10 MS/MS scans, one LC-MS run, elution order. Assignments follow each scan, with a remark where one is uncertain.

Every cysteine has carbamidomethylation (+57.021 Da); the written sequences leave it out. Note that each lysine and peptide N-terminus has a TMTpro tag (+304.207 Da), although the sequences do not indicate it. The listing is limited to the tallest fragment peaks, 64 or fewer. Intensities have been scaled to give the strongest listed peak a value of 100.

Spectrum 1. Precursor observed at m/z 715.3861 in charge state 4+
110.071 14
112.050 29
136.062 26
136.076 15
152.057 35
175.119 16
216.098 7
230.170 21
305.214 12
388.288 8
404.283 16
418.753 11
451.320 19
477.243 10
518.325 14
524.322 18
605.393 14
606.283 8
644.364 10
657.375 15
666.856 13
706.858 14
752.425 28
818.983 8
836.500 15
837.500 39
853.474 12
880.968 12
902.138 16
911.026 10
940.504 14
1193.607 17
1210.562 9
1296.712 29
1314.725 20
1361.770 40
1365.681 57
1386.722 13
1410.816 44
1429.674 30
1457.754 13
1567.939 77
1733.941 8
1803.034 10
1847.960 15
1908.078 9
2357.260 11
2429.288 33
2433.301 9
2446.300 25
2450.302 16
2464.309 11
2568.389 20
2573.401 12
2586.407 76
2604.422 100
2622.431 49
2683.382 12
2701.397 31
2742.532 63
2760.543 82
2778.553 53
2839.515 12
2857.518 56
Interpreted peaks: 175.119 [y1], 477.243 [y5], 606.283 [y6], 1567.939 [y9], 404.283 [b1], 518.325 [b3], 752.425 [b5], 853.474 [b6], 940.504 [b7], 818.983 [y10-H3PO4++], 911.026 [y12-H3PO4++], 1908.078 [y13-H3PO4], 2357.260 [y18-H3PO4], 1193.607 [b10-H3PO4], 136.076 [imm(Y)], 305.214 [whole tag]
Top candidate: VGGYATSPSS[Phospho]PKKEASSGR - good
Chemical formula: C102[13C]21H204N27[15N]6O41P

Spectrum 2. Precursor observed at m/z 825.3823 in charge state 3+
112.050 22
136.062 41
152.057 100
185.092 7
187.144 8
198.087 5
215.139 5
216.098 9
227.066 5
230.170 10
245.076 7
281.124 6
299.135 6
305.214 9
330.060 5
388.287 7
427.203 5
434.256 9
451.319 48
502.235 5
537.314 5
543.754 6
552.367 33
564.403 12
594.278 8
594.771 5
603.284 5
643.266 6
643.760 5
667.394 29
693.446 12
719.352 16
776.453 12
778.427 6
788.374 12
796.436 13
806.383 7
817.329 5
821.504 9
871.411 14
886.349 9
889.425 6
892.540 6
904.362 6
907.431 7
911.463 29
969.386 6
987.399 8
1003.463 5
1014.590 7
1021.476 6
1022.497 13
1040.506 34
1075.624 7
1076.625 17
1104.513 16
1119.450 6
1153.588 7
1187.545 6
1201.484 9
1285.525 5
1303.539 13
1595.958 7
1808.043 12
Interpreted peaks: 451.319 [y1], 552.367 [y2], 667.394 [y3], 796.436 [y4], 911.463 [y5], 1040.506 [y6], 1153.588 [y7], 434.256 [b1], 817.329 [b4], 904.362 [b5], 1119.450 [b7], 778.427 [y4-H2O], 1022.497 [y6-H2O], 719.352 [b4-H3PO4], 806.383 [b5-H3PO4], 886.349 [b5-H2O], 907.431 [b6-H3PO4], 987.399 [b6-H2O], 1021.476 [b7-H3PO4], 1303.539 [b9-H2O], 305.214 [whole tag]
Top candidate: ES[Phospho]SESTNTTIEDEDTK - tentative; else ESS[Phospho]ESTNTTIEDEDTK - tentative
Positional isomers that this scan does not fully resolve.

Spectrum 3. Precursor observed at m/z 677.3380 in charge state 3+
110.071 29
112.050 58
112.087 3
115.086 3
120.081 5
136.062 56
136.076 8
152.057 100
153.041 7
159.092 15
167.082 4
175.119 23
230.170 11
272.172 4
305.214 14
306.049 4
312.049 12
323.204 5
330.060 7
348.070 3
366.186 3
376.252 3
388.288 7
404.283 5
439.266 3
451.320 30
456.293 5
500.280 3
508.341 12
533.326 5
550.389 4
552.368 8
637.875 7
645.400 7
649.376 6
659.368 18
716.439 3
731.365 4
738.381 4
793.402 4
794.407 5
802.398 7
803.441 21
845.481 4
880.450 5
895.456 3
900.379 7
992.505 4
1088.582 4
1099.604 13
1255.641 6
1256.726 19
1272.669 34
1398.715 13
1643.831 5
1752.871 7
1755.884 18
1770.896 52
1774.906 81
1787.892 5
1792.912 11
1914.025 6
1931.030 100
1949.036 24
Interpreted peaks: 451.320 [y1], 508.341 [y2], 645.400 [y3], 323.204 [y3++], 716.439 [y4], 845.481 [y5], 376.252 [b1], 900.379 [b6], 731.365 [b5-H3PO4], 802.398 [b6-H3PO4], 110.071 [imm(H)], 159.092 [imm(W)], 305.214 [whole tag]
Top candidate: AS[Phospho]NGDAWVEAHGK - good
Chemical formula: C73[13C]14H135N20[15N]4O29P

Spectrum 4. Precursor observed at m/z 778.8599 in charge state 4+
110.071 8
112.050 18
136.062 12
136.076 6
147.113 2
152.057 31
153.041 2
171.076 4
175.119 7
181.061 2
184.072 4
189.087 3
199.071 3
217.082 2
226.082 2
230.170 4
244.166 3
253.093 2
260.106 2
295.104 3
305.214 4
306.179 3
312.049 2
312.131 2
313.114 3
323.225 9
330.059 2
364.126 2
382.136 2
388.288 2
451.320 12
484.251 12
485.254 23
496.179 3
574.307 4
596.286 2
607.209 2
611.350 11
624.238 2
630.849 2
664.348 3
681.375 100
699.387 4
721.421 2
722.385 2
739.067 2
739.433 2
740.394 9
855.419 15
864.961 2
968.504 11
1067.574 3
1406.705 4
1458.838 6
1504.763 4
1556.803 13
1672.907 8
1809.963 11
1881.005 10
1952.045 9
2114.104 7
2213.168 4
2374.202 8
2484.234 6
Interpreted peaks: 451.320 [y1], 611.350 [y2], 306.179 [y2++], 740.394 [y3], 855.419 [y4], 968.504 [y5], 1067.574 [y6], 1504.763 [y10], 722.385 [y3-H2O], 110.071 [imm(H)], 136.076 [imm(Y)], 305.214 [whole tag]
Top candidate: ESNS[Phospho]NQCVYAAHNSVVIDECK - speculative; else ES[Phospho]NSNQCVYAAHNSVVIDECK - speculative; else ESNSNQCVYAAHNS[Phospho]VVIDECK - speculative; else ESNSNQCVY[Phospho]AAHNSVVIDECK - speculative
Positional isomers that this scan does not fully resolve.

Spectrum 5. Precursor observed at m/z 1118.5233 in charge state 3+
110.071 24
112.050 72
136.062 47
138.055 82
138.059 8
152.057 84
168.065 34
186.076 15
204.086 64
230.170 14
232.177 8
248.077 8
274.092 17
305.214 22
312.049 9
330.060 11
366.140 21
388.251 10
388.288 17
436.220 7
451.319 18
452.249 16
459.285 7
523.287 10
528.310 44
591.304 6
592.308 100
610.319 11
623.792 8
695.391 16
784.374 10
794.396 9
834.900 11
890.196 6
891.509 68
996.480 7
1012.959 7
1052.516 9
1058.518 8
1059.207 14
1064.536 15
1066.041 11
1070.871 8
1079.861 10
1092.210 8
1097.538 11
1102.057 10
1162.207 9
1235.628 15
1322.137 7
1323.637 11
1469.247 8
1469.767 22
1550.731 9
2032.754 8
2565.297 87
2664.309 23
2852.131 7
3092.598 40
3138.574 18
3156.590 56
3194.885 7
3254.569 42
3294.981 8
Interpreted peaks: 451.319 [y1], 695.391 [y3], 891.509 [y5], 1058.518 [y6], 1323.637 [y8], 784.374 [y10++], 834.900 [y11++], 452.249 [b1], 523.287 [b2], 1469.767 [y10-H3PO4], 1550.731 [y10-NH3], 1066.041 [y17-H3PO4++], 459.285 [b2-CH4SO], 592.308 [b3-H3PO4], 794.396 [b14-H3PO4++], 436.220 [internal PPPSG], 110.071 [imm(H)], 305.214 [whole tag]
Top candidate: M[Oxidation]AS[Phospho]PPPSGPPSAAHTPFHQS[Phospho]PVEDK - tentative; else M[Oxidation]ASPPPS[Phospho]GPPSAAHTPFHQS[Phospho]PVEDK - speculative
Positional isomers that this scan does not fully resolve.

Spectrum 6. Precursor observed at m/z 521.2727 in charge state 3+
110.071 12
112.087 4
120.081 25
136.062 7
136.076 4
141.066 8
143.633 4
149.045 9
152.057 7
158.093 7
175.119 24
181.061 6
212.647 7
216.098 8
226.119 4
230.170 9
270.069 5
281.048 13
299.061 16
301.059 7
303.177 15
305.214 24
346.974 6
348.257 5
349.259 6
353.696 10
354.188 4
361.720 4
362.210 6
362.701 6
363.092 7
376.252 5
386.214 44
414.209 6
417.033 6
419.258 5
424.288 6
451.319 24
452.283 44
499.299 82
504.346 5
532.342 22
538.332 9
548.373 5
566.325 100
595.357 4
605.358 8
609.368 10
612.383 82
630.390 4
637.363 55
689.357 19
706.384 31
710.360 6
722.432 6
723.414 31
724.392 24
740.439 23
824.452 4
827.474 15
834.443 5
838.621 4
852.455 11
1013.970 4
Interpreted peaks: 175.119 [y1], 303.177 [y2], 710.360 [y5], 452.283 [b1], 566.325 [b2], 637.363 [b3], 724.392 [b4], 852.455 [b5], 158.093 [y1-NH3], 386.214 [y3-H3PO4], 499.299 [y4-H3PO4], 612.383 [y5-H3PO4], 740.439 [y6-H3PO4], 827.474 [y7-H3PO4], 706.384 [b4-H2O], 834.443 [b5-H2O], 424.288 [a1], 538.332 [a2], 609.368 [a3], 824.452 [a5], 216.098 [internal SQ], 112.087 [imm(R-NH3)], 120.081 [imm(F)], 305.214 [whole tag]
Top candidate: FNASQLIT[Phospho]QR - firm
Chemical formula: C59[13C]7H110N17[15N]2O22P

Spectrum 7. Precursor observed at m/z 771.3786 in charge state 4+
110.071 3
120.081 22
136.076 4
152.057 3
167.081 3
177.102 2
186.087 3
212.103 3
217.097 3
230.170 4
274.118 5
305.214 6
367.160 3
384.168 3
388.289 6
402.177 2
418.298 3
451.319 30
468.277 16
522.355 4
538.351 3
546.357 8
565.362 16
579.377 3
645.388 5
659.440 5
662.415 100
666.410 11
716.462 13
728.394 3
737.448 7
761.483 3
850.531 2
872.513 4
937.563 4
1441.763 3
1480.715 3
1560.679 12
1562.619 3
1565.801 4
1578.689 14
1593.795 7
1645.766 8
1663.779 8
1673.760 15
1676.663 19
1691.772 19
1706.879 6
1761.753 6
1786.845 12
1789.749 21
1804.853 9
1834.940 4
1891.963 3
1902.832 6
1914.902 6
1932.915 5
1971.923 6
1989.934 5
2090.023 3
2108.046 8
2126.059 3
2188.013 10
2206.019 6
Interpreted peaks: 451.319 [y1], 565.362 [y2], 662.415 [y3], 761.483 [y4], 468.277 [b1], 728.394 [b3], 1562.619 [b9], 1676.663 [b10], 1789.749 [b11], 1902.832 [b12], 645.388 [y3-NH3], 1578.689 [b10-H3PO4], 1691.772 [b11-H3PO4], 1804.853 [b12-H3PO4], 1932.915 [b13-H3PO4], 1989.934 [b14-H3PO4], 1761.753 [a11], 186.087 [internal QG], 212.103 [internal PN], 120.081 [imm(F)], 136.076 [imm(Y)], 305.214 [whole tag]
Top candidate: YPYS[Phospho]S[Phospho]RSQENILQGFSVPNK - speculative; else YPYSS[Phospho]RS[Phospho]QENILQGFSVPNK - speculative; else YPYS[Phospho]SRS[Phospho]QENILQGFSVPNK - speculative
Positional isomers that this scan does not fully resolve.

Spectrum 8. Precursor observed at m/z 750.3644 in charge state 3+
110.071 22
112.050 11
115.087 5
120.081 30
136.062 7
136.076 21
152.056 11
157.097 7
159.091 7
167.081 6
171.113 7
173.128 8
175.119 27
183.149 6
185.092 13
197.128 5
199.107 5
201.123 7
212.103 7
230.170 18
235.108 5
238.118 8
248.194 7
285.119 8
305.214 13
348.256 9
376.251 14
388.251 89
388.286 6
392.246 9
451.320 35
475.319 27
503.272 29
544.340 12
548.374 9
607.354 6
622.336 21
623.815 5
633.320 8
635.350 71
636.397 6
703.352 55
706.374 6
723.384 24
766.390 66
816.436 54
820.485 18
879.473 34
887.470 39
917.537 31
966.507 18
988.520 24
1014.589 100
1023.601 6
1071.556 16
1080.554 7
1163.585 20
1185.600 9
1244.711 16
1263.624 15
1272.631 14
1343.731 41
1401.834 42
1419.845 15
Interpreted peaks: 175.119 [y1], 503.272 [y4], 703.352 [y6], 816.436 [y7], 887.470 [y8], 988.520 [y9], 376.251 [b1], 475.319 [b2], 635.350 [b3], 766.390 [b4], 879.473 [b5], 966.507 [b6], 1080.554 [b7], 1071.556 [y10-H3PO4], 1185.600 [y11-H3PO4], 1272.631 [y12-H3PO4], 1163.585 [b8-H3PO4], 348.256 [a1], 607.354 [a3], 173.128 [internal LS-CO], 201.123 [internal LS], 159.091 [imm(W)], 305.214 [whole tag]
Top candidate: AVCMLSNT[Phospho]TAIAEAWAR - firm
Chemical formula: C87[13C]7H155N24[15N]2O31PS2

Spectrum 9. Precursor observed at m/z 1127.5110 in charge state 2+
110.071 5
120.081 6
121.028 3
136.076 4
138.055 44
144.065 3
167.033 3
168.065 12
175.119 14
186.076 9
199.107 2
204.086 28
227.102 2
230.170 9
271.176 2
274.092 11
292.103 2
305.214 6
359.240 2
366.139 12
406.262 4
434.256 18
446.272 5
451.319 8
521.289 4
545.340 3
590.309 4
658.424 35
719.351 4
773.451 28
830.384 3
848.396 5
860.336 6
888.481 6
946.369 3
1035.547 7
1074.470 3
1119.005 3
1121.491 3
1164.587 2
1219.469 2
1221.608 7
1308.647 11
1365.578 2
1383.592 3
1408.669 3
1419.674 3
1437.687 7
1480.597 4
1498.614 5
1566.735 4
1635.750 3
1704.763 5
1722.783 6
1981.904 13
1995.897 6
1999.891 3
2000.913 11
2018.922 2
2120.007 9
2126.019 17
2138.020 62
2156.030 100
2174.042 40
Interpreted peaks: 175.119 [y1], 359.240 [y3], 446.272 [y4], 545.340 [y5], 658.424 [y6], 773.451 [y7], 888.481 [y8], 1035.547 [y9], 1164.587 [y10], 1221.608 [y11], 1308.647 [y12], 1437.687 [y13], 719.351 [y13++], 1566.735 [y14], 434.256 [b1], 521.289 [b2], 946.369 [b5], 1219.469 [b8], 271.176 [y2-NH3], 1419.674 [y13-H2O], 1635.750 [y15-H3PO4], 1722.783 [y16-H3PO4], 590.309 [b3-H3PO4], 848.396 [b5-H3PO4], 1121.491 [b8-H3PO4], 1383.592 [b10-H3PO4], 1498.614 [b11-H3PO4], 1981.904 [b16-H3PO4], 406.262 [a1], 120.081 [imm(F)], 305.214 [whole tag]
Top candidate: ESS[Phospho]EESGEFDDLVSALR - firm
Chemical formula: C85[13C]7H146N21[15N]2O40P

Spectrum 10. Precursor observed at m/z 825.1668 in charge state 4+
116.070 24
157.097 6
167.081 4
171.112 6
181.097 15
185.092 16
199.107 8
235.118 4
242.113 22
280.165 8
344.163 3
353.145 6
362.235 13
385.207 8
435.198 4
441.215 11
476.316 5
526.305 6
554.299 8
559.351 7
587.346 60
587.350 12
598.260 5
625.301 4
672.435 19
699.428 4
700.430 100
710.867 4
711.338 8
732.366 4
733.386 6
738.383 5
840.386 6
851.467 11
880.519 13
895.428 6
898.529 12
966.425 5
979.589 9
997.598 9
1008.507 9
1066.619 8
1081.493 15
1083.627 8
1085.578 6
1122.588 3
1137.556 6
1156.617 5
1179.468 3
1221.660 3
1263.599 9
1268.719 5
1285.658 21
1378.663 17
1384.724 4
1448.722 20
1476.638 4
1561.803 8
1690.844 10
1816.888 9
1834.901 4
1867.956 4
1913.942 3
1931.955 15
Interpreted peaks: 116.070 [y1], 1179.468 [y10], 1476.638 [y13], 362.235 [b1], 587.346 [b3], 700.430 [b4], 898.529 [b6], 997.598 [b7], 1268.719 [b10], 185.092 [y2-H3PO4], 242.113 [y3-H3PO4], 1081.493 [y10-H3PO4], 1378.663 [y13-H3PO4], 1834.901 [y17-H3PO4], 1931.955 [y18-H3PO4], 880.519 [b6-H2O], 979.589 [b7-H2O], 1066.619 [b8-H2O], 559.351 [a3], 672.435 [a4], 171.112 [internal PT-CO], 181.097 [internal PT-H2O], 199.107 [internal PT], 235.118 [internal PH], 344.163 [internal PVM[Oxidation]], 385.207 [internal PTVS], 435.198 [internal PHAE], 441.215 [internal PPVM[Oxidation]], 554.299 [internal PPVM[Oxidation]I], 598.260 [internal PHAEY], 625.301 [internal PSPPVM[Oxidation]]
Top candidate: GPQLPTVSPSPPVM[Oxidation]IPTVPHAEYIEGS[Phospho]P - good
Chemical formula: C140[13C]7H231N32[15N]2O47PS

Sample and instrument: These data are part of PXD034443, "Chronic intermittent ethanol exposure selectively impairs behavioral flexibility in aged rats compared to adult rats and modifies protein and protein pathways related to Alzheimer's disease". Taxon: Rattus norvegicus. Enzyme: trypsin. MS instrument: Q Exactive HF.